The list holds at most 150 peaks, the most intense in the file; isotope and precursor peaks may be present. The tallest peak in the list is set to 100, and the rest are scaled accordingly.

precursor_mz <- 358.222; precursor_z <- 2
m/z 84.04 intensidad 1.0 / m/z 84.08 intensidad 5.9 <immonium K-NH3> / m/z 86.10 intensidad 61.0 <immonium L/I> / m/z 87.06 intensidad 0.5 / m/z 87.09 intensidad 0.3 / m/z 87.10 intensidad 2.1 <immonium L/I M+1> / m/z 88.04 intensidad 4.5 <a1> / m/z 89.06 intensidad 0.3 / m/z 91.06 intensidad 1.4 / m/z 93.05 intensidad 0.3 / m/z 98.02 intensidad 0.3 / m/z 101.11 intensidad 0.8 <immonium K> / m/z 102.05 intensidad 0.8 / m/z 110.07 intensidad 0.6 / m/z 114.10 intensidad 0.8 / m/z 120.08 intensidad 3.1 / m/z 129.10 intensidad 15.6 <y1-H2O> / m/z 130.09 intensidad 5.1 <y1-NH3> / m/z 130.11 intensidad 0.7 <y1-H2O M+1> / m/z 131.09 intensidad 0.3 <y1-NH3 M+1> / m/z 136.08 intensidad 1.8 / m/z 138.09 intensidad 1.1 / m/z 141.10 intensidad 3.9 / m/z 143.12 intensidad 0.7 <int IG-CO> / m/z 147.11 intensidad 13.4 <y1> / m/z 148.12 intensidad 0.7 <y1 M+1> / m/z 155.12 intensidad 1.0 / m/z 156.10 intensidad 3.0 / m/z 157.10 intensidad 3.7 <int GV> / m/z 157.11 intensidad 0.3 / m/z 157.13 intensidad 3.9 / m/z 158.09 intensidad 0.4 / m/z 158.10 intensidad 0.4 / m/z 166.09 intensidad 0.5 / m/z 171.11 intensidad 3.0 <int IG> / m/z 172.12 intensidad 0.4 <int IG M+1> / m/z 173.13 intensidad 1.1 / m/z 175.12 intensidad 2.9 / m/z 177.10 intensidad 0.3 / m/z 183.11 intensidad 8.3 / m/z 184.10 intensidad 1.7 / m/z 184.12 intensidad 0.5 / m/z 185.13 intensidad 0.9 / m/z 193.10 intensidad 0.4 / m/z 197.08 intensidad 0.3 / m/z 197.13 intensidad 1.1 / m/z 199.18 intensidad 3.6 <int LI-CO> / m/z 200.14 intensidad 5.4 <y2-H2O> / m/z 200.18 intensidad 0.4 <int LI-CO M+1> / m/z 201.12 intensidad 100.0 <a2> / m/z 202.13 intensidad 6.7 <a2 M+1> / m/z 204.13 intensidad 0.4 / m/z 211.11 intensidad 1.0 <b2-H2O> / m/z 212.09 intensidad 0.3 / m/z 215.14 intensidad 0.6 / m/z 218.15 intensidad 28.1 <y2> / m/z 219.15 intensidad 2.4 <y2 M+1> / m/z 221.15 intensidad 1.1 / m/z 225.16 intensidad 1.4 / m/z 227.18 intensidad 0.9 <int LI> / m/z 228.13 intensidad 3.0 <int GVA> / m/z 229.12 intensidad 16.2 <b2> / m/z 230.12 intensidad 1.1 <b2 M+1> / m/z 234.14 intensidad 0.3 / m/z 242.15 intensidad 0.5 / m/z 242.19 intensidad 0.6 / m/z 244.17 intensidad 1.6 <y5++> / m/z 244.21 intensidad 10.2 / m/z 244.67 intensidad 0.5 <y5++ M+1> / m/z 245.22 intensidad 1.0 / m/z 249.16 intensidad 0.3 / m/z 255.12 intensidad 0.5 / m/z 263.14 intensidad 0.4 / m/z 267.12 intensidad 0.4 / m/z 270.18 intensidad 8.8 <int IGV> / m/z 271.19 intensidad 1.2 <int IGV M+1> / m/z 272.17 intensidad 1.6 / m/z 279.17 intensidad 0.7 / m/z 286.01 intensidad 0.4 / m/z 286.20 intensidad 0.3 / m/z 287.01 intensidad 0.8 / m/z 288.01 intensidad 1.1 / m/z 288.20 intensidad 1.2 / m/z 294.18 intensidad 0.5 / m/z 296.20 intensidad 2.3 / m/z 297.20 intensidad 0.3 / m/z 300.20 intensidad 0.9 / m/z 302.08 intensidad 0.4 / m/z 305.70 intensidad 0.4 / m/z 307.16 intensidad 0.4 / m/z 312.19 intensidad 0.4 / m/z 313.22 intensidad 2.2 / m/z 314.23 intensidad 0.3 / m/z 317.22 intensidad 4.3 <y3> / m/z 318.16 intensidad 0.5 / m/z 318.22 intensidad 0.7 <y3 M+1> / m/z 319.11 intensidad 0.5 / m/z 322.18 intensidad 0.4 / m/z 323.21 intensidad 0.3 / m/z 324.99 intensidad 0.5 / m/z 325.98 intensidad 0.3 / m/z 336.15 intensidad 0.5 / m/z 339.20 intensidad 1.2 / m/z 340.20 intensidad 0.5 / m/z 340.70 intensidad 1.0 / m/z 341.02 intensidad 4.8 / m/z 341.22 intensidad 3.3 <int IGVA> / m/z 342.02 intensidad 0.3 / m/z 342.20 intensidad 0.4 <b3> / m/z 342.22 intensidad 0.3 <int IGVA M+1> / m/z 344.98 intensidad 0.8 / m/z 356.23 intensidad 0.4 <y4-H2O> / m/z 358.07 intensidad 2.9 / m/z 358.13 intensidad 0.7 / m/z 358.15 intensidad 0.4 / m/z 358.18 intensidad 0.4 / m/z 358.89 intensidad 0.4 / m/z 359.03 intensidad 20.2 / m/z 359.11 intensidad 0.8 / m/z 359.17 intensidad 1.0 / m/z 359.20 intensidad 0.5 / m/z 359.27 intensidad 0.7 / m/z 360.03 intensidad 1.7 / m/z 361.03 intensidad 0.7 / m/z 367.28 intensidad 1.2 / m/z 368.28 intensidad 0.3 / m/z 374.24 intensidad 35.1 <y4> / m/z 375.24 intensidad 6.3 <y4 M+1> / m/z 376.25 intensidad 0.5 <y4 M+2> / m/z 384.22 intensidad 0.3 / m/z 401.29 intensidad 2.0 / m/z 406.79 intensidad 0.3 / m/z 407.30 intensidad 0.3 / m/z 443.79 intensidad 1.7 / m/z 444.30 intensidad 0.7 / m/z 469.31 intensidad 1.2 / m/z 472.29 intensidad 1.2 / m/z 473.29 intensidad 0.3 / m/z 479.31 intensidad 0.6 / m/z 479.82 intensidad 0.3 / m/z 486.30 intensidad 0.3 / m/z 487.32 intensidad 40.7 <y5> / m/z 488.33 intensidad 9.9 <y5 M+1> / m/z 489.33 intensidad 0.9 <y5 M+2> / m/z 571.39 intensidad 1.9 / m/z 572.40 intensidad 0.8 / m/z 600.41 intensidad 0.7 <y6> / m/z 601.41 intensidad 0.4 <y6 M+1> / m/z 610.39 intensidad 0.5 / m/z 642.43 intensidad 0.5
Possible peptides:
  DLIGVAK | high, 98%
Matched intensity: 75%
Bonds covered: 6 of 6
From protein: rRNA 2'-O-methyltransferase fibrillarin (EHI_118840, C4LYN2)
Position in protein: 186-192
Organism: Entamoeba histolytica
Measured neutral mass: 714.429 Da
Residues the ladder does not order: none

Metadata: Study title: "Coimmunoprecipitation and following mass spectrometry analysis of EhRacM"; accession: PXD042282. The specimen is from Entamoeba histolytica HM-1:IMSS. The study asks which proteins bind the Rho small GTPase EhRacM, a negative regulator of macropinocytosis in Entamoeba histolytica. HA-tagged EhRacM and an empty HA vector (mock) were expressed in trophozoites, crosslinked, and immunoprecipitated with anti-HA. Three independent co-IP pairs were analysed by shotgun proteomics. Sample conditions: strain: HM-1:IMSS; material: trophozoites; genotype: HA-EhRacM overexpression; treatment: DSP crosslinking; medium: BIS medium; extract: anti-HA co-immunoprecipitation eluate. Protein cleavage by trypsin. Instrument: Orbitrap Fusion Lumos.